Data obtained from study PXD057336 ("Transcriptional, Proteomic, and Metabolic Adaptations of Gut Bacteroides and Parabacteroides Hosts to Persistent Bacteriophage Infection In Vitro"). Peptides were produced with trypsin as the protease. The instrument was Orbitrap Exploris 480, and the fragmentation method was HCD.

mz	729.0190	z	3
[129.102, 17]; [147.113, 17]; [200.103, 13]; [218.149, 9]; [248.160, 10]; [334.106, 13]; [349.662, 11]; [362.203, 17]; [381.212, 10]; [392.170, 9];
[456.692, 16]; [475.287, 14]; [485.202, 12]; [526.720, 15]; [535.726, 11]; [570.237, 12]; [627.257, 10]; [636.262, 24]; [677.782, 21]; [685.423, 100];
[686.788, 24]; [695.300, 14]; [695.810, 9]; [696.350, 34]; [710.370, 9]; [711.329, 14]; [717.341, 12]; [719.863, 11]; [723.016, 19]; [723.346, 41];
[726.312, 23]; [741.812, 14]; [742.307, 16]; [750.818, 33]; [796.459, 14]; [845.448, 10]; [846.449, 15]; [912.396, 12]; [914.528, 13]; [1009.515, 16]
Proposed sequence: MDRWHGEGTSNTQPLLNTK, probability 99%
Modified residues: none; Formula: C92H145N29O31S; Mass error: -1.4 ppm; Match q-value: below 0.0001; Observed mass: 2184.035 Da; Order not fixed by the main ion series: M1-H5, S10-N11, P14-L15
Fragment ions: 129.102 = y1-H2O | 147.113 = y1 | 248.160 = y2 | 362.203 = y3 | 392.170 = b6++ | 456.692 = b7++ | 475.287 = y4 | 485.202 = b8++ | 526.720 = b9-H2O++ | 535.726 = b9++ | 570.237 = b10-H2O++ | 627.257 = b11-H2O++ | 636.262 = b11++ | 677.782 = b12-H2O++ | 685.423 = y6 | 686.788 = b12++ | 723.016 = parent-H2O+++ | 723.346 = parent-NH3+++ | 726.312 = b5 | 741.812 = b13-H2O++ | 742.307 = b13-NH3++ | 750.818 = b13++ | 796.459 = y7-NH3 | 914.528 = y8